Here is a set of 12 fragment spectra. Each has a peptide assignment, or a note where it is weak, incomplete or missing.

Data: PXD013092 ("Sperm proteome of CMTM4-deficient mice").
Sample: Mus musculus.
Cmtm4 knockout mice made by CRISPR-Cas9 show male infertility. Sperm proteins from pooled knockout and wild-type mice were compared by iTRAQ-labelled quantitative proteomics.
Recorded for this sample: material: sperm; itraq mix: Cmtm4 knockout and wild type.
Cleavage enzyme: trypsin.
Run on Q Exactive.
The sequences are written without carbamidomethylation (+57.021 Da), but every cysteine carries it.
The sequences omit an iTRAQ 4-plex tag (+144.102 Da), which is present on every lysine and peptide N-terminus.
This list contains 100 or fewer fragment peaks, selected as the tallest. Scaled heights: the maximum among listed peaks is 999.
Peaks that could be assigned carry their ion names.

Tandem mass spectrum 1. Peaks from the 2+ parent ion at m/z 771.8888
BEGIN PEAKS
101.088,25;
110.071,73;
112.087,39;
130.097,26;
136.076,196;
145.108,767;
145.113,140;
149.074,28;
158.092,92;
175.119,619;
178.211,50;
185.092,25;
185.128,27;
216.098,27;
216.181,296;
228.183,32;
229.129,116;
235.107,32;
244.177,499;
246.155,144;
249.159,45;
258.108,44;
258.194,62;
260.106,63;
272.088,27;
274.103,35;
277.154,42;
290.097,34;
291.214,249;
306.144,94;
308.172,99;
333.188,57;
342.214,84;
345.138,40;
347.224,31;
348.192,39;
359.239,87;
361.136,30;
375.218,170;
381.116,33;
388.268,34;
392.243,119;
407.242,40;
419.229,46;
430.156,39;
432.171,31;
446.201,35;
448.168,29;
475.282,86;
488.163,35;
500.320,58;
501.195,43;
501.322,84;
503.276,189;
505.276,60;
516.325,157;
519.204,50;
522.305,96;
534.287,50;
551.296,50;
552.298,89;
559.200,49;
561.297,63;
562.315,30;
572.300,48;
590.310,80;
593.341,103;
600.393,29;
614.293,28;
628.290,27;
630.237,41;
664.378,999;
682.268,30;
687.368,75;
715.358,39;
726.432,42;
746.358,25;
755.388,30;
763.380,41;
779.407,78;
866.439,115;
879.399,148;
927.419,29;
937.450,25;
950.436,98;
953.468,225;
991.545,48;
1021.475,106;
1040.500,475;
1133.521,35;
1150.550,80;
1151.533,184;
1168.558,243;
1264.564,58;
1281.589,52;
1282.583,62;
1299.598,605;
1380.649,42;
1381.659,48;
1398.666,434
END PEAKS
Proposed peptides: no reliable match

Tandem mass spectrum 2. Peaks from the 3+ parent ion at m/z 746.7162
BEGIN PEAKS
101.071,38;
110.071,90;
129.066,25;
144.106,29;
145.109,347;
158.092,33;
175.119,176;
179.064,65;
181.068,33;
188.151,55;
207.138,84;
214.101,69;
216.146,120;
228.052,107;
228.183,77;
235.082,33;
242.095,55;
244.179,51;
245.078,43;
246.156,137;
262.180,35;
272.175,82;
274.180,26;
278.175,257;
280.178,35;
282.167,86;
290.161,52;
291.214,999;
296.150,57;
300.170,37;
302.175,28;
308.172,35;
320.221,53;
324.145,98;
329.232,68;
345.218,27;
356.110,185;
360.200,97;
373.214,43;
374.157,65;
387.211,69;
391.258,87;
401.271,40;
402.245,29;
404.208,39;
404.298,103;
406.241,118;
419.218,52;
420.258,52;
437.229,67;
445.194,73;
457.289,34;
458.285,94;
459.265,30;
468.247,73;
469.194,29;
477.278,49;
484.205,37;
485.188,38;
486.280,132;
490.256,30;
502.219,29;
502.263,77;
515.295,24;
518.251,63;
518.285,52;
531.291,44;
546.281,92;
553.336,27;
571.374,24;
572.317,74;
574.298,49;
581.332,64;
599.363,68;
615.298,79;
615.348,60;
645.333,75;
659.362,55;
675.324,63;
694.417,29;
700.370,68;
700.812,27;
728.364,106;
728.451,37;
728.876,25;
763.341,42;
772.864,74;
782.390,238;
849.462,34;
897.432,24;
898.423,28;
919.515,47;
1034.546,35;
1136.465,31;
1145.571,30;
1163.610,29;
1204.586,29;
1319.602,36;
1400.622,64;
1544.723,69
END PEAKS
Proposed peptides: no confident match

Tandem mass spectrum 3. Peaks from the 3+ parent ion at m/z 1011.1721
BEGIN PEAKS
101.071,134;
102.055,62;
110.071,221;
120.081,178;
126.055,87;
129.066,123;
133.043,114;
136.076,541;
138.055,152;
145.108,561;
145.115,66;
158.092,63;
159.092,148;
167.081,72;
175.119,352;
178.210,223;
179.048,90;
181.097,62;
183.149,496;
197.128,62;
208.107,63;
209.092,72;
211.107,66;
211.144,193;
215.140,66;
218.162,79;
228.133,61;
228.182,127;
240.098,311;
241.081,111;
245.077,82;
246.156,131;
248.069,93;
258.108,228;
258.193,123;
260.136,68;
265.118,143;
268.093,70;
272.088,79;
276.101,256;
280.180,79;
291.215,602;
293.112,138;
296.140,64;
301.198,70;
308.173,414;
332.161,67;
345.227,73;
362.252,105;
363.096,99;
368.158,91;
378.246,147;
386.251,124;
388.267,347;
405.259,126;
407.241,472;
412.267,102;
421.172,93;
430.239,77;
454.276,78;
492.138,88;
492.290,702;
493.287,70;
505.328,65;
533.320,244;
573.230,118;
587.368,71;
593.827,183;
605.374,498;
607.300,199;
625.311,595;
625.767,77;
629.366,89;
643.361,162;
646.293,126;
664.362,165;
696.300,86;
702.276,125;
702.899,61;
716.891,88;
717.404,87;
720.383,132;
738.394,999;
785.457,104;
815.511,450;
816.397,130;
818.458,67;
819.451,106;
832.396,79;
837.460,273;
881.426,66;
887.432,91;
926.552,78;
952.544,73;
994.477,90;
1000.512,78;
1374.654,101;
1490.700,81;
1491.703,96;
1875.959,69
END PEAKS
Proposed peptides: no peptide assigned

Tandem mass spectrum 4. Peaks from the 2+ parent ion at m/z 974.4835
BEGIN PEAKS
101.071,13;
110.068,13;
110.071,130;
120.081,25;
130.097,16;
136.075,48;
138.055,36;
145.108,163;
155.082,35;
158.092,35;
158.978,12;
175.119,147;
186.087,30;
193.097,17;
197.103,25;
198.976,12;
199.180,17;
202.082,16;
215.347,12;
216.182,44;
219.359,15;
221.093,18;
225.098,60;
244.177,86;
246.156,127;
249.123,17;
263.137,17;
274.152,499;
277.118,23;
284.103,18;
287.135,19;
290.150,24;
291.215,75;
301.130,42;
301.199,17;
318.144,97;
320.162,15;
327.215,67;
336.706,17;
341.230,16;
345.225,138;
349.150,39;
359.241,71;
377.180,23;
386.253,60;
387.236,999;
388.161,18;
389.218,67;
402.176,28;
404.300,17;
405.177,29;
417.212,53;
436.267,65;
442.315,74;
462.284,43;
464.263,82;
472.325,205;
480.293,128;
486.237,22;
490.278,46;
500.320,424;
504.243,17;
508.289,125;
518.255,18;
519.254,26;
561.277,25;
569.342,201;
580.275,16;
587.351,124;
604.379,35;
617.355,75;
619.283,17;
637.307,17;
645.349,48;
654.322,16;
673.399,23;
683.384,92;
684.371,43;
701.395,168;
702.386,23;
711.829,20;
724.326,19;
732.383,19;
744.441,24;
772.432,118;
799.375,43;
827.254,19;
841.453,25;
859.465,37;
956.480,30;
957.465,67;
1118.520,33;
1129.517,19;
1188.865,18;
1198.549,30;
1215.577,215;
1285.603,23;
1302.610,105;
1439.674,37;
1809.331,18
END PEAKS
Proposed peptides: unknown

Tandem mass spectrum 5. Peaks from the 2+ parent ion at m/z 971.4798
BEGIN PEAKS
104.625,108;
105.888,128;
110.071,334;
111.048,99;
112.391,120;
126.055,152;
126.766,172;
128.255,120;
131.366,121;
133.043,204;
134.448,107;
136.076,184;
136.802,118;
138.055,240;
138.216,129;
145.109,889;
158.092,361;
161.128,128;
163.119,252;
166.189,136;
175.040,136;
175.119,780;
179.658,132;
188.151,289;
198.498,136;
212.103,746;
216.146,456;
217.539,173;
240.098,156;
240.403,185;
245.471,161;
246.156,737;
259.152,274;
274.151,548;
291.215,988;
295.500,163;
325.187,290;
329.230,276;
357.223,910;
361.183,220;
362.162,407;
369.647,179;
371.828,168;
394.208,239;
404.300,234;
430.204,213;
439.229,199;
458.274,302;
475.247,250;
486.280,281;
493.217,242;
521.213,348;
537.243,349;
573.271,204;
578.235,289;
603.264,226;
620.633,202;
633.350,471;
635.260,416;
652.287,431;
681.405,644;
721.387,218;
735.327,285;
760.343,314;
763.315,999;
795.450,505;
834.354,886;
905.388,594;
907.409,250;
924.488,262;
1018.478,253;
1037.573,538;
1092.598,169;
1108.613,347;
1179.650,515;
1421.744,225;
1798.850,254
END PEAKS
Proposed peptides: no confident match

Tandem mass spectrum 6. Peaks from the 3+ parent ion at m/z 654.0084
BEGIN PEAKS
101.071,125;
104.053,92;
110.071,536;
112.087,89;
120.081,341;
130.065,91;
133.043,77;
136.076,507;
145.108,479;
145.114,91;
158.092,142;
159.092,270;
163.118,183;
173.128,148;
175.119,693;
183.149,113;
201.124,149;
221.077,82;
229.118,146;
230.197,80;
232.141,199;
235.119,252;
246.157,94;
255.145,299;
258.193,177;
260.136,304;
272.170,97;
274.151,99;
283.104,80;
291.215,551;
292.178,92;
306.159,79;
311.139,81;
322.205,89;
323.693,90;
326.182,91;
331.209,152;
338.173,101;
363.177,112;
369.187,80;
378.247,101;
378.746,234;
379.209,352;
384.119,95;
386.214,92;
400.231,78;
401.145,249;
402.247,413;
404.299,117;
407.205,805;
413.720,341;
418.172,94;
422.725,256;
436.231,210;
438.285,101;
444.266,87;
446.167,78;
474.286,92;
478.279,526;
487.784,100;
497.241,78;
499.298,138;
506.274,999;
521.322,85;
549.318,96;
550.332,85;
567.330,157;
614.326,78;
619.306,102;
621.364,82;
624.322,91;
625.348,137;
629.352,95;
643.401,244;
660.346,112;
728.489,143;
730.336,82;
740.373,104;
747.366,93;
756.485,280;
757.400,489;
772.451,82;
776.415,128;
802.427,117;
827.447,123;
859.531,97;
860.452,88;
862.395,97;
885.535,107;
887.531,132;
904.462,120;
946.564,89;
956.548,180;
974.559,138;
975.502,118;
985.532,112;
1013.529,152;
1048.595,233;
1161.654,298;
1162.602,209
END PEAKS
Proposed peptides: unassigned

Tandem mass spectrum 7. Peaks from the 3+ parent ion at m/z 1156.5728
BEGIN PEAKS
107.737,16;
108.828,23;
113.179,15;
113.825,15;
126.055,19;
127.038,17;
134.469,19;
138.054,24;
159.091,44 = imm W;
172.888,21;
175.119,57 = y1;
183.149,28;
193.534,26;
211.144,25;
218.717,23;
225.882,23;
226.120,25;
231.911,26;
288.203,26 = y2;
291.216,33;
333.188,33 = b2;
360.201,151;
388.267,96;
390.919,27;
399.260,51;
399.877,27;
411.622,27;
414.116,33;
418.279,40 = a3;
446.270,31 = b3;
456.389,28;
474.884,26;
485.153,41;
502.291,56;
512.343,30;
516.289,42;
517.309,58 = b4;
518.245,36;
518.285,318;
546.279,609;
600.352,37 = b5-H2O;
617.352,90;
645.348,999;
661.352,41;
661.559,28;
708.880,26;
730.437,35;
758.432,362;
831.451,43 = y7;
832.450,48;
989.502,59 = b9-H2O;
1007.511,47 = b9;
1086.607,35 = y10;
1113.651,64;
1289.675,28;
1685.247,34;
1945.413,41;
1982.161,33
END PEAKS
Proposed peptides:
* STLATSSSQPVWLTAM[Oxidation]DCPTSGVVGLVNCLR (probable)
Molecular formula: C144[13C]3H243N40[15N]O49S3
Theoretical neutral mass: 3466.7016 Da
Intensity explained: 12%
Bonds covered: 8 of 30

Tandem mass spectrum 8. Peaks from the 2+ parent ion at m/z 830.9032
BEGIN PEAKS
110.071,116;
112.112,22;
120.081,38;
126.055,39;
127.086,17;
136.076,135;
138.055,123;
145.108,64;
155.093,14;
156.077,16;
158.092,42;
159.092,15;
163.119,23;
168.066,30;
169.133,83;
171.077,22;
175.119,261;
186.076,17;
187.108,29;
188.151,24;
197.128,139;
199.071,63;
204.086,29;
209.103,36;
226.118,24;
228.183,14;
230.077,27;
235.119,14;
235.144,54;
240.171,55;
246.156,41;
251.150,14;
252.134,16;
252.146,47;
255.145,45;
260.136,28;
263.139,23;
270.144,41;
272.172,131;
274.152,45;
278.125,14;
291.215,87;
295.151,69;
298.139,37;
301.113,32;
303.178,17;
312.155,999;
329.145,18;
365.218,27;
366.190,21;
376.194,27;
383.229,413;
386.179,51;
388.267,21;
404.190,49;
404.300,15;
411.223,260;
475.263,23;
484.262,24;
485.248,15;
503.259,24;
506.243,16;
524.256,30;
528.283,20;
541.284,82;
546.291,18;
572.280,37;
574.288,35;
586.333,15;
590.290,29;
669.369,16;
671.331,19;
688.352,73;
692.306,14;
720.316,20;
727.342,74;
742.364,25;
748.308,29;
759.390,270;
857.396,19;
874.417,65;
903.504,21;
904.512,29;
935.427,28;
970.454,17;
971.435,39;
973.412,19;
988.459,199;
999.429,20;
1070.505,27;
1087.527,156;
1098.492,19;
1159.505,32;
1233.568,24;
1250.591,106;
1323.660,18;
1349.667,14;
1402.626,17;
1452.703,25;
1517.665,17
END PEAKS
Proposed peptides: none found

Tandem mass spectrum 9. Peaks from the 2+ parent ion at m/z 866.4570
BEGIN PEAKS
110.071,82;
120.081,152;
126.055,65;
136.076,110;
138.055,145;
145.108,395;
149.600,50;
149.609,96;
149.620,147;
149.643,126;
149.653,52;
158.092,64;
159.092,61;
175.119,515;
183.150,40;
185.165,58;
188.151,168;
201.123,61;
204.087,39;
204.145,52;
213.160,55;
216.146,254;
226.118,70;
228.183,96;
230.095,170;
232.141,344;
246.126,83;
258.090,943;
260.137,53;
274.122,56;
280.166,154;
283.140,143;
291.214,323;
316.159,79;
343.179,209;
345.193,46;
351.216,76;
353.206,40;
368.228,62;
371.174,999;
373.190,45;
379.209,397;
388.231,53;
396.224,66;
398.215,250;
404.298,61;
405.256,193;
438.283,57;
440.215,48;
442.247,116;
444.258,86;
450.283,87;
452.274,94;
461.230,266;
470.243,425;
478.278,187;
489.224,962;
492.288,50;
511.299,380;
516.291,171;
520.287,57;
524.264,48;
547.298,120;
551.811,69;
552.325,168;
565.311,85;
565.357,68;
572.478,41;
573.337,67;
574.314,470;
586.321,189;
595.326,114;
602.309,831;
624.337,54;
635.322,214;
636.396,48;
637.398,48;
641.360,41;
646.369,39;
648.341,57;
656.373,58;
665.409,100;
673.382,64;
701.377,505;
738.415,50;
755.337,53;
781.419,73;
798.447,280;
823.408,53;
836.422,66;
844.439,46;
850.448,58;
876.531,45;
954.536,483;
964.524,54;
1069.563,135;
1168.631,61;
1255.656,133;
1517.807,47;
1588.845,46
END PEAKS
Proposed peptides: none found

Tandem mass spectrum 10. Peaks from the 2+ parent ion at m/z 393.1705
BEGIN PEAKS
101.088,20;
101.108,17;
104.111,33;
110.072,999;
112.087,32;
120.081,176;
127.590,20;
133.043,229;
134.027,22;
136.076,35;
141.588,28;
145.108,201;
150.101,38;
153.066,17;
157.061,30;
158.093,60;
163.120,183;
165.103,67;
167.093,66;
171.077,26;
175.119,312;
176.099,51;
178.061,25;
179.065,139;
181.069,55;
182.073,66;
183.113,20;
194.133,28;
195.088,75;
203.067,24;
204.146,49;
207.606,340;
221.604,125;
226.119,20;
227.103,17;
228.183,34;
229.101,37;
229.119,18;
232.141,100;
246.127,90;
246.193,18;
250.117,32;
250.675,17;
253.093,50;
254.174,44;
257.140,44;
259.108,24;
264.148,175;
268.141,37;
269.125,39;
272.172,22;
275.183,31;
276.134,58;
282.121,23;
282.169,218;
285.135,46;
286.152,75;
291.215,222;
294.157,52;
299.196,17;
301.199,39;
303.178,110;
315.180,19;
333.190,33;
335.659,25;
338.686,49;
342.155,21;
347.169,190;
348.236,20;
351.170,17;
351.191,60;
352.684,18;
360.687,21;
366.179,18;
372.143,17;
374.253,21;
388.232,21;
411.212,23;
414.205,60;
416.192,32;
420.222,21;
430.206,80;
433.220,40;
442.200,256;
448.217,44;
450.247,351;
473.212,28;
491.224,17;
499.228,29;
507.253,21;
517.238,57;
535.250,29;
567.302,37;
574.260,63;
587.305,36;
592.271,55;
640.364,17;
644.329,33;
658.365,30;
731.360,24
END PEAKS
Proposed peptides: no reliable match

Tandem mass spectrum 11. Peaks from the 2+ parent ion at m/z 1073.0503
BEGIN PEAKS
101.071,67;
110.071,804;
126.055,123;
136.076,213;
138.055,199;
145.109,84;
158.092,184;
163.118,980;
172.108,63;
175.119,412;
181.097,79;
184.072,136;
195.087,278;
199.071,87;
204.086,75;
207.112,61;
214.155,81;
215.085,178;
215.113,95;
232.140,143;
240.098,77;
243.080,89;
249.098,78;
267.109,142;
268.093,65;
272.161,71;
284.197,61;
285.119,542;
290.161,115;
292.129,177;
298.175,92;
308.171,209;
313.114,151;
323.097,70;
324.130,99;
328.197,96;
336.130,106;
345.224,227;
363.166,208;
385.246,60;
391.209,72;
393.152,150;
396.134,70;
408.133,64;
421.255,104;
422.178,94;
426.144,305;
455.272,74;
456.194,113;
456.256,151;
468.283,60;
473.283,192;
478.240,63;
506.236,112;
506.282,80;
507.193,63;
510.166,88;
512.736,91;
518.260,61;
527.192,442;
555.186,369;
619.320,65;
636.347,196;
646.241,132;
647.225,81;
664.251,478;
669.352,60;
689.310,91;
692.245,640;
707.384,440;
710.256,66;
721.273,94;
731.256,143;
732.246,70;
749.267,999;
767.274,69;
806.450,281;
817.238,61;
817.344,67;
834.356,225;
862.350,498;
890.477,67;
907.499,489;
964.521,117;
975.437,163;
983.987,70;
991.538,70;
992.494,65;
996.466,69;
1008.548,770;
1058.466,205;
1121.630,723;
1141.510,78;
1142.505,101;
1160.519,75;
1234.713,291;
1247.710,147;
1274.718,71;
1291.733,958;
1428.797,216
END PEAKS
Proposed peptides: not identified

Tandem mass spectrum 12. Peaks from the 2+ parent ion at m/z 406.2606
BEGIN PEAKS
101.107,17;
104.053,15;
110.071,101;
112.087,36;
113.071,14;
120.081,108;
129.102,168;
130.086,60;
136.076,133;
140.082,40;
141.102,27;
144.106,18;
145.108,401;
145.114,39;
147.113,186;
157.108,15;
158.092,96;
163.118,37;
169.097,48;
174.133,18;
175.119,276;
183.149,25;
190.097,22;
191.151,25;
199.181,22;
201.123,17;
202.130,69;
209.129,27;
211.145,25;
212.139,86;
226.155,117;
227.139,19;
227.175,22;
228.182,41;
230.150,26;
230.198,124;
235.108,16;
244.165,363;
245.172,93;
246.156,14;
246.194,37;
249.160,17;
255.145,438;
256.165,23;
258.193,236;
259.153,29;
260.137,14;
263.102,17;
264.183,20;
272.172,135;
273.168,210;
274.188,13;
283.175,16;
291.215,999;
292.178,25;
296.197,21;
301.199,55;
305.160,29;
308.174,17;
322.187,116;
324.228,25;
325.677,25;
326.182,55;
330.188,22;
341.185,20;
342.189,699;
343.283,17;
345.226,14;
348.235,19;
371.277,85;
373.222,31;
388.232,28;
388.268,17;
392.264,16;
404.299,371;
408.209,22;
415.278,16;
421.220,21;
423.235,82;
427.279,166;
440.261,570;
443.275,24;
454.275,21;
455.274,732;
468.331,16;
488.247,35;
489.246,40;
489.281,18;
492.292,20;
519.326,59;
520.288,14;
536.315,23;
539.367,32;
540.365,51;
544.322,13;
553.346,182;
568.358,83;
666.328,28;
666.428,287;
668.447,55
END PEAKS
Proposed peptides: unassigned